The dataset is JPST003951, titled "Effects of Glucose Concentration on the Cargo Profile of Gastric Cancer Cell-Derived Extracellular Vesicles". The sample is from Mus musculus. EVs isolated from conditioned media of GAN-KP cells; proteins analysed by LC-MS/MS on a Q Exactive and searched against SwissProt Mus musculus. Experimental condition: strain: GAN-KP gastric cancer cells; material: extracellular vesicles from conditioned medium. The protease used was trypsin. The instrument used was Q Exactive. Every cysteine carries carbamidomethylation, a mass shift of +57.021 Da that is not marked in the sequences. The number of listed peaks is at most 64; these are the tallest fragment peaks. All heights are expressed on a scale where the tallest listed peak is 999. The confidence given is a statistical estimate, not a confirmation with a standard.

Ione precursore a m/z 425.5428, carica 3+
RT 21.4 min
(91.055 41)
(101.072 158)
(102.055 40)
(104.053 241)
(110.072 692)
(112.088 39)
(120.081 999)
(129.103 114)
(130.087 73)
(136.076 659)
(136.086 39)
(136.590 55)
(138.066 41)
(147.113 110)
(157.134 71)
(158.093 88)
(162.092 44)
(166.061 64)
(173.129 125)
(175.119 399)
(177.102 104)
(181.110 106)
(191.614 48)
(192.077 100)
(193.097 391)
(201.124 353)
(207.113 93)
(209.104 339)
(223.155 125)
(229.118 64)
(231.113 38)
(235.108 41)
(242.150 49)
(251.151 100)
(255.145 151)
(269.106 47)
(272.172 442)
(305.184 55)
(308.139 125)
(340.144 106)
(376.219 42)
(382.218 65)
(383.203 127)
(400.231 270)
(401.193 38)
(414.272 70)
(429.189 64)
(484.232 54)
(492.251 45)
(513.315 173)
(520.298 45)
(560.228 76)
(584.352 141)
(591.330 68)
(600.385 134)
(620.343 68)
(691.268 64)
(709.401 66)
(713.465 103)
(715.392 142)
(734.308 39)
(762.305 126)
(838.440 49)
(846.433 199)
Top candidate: GYAHMMAIQPR, probability 0.99
Chemical formula: C55H87N17O14S2; Precursor error: +0.5 ppm; Cleavages seen: 8 of 10; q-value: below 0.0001; Protein match: Laminin subunit alpha-5 (Lama5, Q61001); Location: 910-920; Residues the ladder does not order: G1-A3
Explained peaks: imm Q at 101.072; imm M at 104.053; imm H at 110.072; imm R-NH3 at 112.088; imm Y at 136.076; y2++ at 136.590; y1-NH3+ at 158.093; y1+ at 175.119; internal AH-CO at 181.110; a2+ at 193.097; internal YA-CO at 207.113; internal AH at 209.104; internal YA at 235.108; internal IQ at 242.150; y2-NH3+ at 255.145; internal HM at 269.106; y2+ at 272.172; internal AHM at 340.144; y3-H2O+ at 382.218; y3-NH3+ at 383.203; y3+ at 400.231; a4+ at 401.193; b4+ at 429.189; y8++ at 492.251; y4+ at 513.315; b5+ at 560.228; y5+ at 584.352; b6+ at 691.268; y6+ at 715.392; a7+ at 734.308; b7+ at 762.305; y7+ at 846.433